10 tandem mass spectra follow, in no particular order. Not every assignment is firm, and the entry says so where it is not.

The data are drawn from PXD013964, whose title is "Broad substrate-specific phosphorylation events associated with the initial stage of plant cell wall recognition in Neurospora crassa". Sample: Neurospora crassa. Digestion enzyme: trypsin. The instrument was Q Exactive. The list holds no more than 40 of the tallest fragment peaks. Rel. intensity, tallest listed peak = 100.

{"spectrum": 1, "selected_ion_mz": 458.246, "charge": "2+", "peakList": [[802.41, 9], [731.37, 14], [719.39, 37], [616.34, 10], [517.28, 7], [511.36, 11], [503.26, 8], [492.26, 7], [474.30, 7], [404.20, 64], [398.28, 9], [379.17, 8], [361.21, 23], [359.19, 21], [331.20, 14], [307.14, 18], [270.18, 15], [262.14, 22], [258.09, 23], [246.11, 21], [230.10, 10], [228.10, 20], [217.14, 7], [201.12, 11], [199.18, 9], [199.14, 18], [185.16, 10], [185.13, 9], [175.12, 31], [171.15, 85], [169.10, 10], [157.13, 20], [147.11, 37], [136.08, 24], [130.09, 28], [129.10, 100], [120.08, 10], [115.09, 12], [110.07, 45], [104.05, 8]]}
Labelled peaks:
y1: 175.12
y4: 503.26
y5: 616.34
y6: 731.37
y7: 802.41
b2: 185.13
a2: 157.13
Candidate peptides:
1. LADIEAQR, probability 90%
Matched intensity: 12%
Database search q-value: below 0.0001
Species: Neurospora crassa

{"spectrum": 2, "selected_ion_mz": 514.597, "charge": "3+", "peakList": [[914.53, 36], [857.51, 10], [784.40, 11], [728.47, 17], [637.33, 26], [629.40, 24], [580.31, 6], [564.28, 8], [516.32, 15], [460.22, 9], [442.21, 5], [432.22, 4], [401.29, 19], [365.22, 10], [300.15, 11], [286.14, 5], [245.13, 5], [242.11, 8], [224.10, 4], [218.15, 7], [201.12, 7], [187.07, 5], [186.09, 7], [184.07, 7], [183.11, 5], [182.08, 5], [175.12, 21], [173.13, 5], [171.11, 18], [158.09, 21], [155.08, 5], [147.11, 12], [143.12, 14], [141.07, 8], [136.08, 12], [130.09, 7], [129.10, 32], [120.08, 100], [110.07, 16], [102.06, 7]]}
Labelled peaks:
y1: 147.11
y2: 218.15
y3: 365.22
y3^2: 183.11
y6: 580.31
y7: 637.33
y8: 784.40
b2: 186.09
y1-H2O: 129.10
y1-NH3: 130.09
y2-NH3: 201.12
a2: 158.09
int PGS-H2O: 224.10
int PGS: 242.11
int PGSFA: 460.22
immonium F: 120.08
Candidate peptides:
1. NAPGSFALFGGSAFAK, probability 90%
Matched intensity: 49%
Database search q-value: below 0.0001
Species: Neurospora crassa

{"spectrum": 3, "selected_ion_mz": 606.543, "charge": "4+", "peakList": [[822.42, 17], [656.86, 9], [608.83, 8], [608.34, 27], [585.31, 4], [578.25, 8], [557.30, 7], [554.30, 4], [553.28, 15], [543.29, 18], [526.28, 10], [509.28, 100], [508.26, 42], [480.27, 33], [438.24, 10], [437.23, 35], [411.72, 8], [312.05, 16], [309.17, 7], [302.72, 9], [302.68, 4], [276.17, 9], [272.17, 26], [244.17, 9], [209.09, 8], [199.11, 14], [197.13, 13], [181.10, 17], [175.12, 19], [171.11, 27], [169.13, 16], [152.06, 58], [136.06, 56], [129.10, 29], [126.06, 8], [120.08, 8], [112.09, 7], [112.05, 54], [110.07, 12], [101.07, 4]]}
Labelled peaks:
y1: 175.12
y5: 553.28
y8: 822.42
y8^2: 411.72
y12^2: 608.34
y13^2: 656.86
b2: 199.11
b2-H2O: 181.10
a2: 171.11
immonium H: 110.07
immonium R-NH3: 112.09
Candidate peptides:
1. TPPVVAST[Phospho]PT[Phospho]PPPAKPTAPSHGR, probability 30%
2. TPPVVAS[Phospho]T[Phospho]PTPPPAKPTAPSHGR, probability 20%
3. TPPVVAS[Phospho]TPT[Phospho]PPPAKPTAPSHGR, probability 15%
4. T[Phospho]PPVVAST[Phospho]PTPPPAKPTAPSHGR, probability 10%

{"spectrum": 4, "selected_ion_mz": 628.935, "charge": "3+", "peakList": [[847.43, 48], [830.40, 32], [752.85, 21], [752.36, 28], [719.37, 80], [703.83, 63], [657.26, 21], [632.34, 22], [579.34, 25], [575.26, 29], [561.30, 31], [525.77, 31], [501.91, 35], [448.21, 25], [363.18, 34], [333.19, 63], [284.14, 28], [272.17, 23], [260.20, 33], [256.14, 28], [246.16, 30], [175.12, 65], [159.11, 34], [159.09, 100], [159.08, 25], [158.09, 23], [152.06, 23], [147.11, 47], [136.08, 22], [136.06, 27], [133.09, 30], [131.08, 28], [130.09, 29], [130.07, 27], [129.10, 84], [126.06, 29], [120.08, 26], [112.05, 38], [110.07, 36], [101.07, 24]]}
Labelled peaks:
y1: 175.12
y2: 246.16
y3: 333.19
y4: 448.21
y5: 561.30
y6: 632.34
y7: 719.37
y8: 847.43
b2: 159.08
y1-NH3: 158.09
y8-NH3: 830.40
b7-H3PO4: 657.26
a2: 131.08
int PW-CO: 256.14
int PW: 284.14
immonium Q: 101.07
immonium W: 159.09
Candidate peptides:
1. SASNS[Phospho]NNPWQSALDSAR, probability 50%
2. SAS[Phospho]NSNNPWQSALDSAR, probability 40%
3. S[Phospho]ASNSNNPWQSALDSAR, probability 5%
Species: Neurospora crassa

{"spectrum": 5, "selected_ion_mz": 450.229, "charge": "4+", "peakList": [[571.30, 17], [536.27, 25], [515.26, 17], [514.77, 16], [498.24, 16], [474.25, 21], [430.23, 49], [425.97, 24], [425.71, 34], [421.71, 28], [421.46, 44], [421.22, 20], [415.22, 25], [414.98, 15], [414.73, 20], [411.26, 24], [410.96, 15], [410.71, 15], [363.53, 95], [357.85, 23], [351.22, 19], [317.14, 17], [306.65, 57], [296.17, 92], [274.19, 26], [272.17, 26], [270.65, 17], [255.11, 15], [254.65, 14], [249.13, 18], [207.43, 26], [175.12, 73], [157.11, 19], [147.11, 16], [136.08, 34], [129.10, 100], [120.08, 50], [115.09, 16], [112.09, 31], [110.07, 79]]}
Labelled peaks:
y1: 175.12
y2: 274.19
y4^2: 254.65
b2: 317.14
b3: 430.23
y1-H2O: 157.11
immonium H: 110.07
immonium R-NH3: 112.09
Candidate peptides:
1. C[Carbamidomethyl]RIPLERPTS[Phospho]PHVR, probability 80%
2. C[Carbamidomethyl]RIPLERPT[Phospho]SPHVR, probability 5%
Species: Neurospora crassa

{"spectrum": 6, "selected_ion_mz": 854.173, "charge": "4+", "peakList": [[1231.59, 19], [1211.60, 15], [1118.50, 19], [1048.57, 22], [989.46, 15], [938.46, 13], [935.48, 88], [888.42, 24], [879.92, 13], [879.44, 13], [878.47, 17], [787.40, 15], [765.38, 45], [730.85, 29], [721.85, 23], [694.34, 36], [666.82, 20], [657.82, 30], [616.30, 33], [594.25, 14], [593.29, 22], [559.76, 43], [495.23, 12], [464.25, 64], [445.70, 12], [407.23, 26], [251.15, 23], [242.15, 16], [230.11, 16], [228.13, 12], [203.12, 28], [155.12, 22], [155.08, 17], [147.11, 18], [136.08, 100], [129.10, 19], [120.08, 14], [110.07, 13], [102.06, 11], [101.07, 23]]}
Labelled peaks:
y1: 147.11
y3: 407.23
y4: 464.25
y5: 593.29
y6: 694.34
y7: 765.38
y8: 878.47
y9: 935.48
y10: 1048.57
b2: 251.15
b7^2: 445.70
b8: 989.46
b8^2: 495.23
b9: 1118.50
b9^2: 559.76
b10: 1231.59
b10^2: 616.30
b11^2: 666.82
b12^2: 730.85
b13^2: 787.40
b15^2: 888.42
y1-H2O: 129.10
b11-H2O^2: 657.82
b12-H2O^2: 721.85
b15-NH3^2: 879.92
int GP: 155.08
int VQ: 228.13
int TQ: 230.11
int QL: 242.15
immonium Q: 101.07
immonium E: 102.06
immonium H: 110.07
immonium Y: 136.08
Candidate peptides:
1. LHLDHC[Carbamidomethyl]NVELTQLSDVQAEYLGLATEGPYK, probability 99%
Matched intensity: 88%
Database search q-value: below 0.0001
Species: Neurospora crassa

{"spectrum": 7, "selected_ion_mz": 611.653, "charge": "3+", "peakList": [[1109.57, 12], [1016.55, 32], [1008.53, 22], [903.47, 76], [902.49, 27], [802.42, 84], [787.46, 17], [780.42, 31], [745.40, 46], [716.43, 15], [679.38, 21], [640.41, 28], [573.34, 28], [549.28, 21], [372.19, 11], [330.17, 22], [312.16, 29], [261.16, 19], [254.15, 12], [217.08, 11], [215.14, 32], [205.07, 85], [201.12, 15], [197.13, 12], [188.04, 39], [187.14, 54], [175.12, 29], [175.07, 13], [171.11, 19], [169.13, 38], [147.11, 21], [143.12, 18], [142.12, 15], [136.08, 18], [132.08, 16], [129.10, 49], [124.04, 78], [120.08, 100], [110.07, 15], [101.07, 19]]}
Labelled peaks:
y1: 147.11
y2: 261.16
y5: 573.34
y8: 902.49
y1-H2O: 129.10
y3-NH3: 372.19
immonium Q: 101.07
immonium F: 120.08
Candidate peptides:
1. KIENNGFQESLALQNK, probability 90%
Matched intensity: 22%
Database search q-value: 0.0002
Species: Neurospora crassa

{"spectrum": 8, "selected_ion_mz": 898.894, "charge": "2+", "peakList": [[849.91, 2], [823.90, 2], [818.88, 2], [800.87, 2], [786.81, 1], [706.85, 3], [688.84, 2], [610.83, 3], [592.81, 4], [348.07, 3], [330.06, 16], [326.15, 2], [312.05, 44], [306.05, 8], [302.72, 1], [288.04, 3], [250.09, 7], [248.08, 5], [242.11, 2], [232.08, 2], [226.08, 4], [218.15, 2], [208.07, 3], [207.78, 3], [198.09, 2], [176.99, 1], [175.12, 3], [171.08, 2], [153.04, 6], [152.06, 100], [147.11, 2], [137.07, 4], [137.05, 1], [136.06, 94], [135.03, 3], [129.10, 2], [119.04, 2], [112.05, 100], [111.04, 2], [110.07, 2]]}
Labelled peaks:
y1: 147.11
y2: 218.15
y1-H2O: 129.10
b3-NH3: 226.08
b4-H2O: 326.15
prec-H3PO4^2: 849.91
Candidate peptides:
1. GANTPSQNGAAADSAS[Phospho]VAK, probability 20%
2. GANTPSQNGAAADS[Phospho]ASVAK, probability 20%
3. GANT[Phospho]PSQNGAAADSASVAK, probability 15%

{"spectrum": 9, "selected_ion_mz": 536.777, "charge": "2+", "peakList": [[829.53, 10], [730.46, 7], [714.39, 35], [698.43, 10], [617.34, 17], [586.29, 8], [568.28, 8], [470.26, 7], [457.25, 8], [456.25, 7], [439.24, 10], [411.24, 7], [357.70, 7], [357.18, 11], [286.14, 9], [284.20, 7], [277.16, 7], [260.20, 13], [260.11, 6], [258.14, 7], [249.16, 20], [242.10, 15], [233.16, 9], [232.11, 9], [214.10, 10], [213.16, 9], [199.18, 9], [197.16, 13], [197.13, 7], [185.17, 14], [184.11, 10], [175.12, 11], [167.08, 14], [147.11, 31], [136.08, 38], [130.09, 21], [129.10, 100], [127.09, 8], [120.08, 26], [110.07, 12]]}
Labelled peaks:
y1: 147.11
y5: 617.34
y6: 714.39
y6^2: 357.70
b2: 260.11
y1-H2O: 129.10
y1-NH3: 130.09
y2-H2O: 258.14
b2-H2O: 242.10
a2: 232.11
int PPML: 439.24
int PPMLE: 568.28
Candidate peptides:
1. QMVPPMLEK, probability 90%
Matched intensity: 45%
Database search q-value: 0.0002
Species: Neurospora crassa

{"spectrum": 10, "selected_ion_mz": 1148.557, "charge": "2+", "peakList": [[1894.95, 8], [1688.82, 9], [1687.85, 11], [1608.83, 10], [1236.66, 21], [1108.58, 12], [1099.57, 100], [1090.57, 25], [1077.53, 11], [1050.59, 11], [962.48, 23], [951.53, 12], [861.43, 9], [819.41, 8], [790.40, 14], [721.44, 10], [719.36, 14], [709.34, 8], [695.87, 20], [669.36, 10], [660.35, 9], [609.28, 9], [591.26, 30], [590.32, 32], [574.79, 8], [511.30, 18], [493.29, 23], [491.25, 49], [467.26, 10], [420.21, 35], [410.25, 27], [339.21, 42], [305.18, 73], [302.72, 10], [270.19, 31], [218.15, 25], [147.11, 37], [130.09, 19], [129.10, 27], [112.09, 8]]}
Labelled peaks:
y1: 147.11
y2: 218.15
y3: 305.18
y4: 420.21
y5: 491.25
y6: 590.32
y7: 719.36
y8: 790.40
y9: 861.43
y10: 962.48
y17: 1687.85
b2: 270.19
b5: 609.28
b7: 819.41
y1-H2O: 129.10
y1-NH3: 130.09
b3-H3PO4: 339.21
b4-H3PO4: 410.25
b5-H3PO4: 511.30
b7-H3PO4: 721.44
b9-H3PO4: 951.53
b10-H3PO4: 1050.59
b12-H3PO4: 1236.66
b13-H3PO4^2: 669.36
b13-H2O^2: 709.34
b16-H3PO4: 1608.83
prec-H3PO4^2: 1099.57
immonium R-NH3: 112.09
Candidate peptides:
1. RLS[Phospho]ATPITEVADTAAEVADSAK, probability 95%
Matched intensity: 80%
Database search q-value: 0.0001
Species: Neurospora crassa